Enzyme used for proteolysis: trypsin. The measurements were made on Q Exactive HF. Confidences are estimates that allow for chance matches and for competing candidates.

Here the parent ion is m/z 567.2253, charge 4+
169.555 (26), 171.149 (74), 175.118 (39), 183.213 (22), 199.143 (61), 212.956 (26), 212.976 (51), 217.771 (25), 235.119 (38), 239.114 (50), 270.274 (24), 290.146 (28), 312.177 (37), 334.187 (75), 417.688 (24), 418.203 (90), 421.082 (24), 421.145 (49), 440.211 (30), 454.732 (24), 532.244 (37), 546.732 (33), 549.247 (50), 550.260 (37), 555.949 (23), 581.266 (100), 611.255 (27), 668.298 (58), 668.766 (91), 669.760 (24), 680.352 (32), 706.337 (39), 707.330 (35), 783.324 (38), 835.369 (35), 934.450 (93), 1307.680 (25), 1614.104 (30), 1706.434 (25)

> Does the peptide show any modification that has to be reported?
Yes. Modification list: oxidation on M12.

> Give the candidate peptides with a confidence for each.
#1 THETVHEEEEDM[Oxidation]DSYQDR, 0.99

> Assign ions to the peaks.
y4 (581.27), b11²⁺ (668.77), y3 (418.20), y5 (668.30), b2 (239.11), y1 (175.12), y6 (783.32), b5-H2O (550.26), b9²⁺ (546.73), y2 (290.15), b10²⁺ (611.26), b7²⁺ (417.69)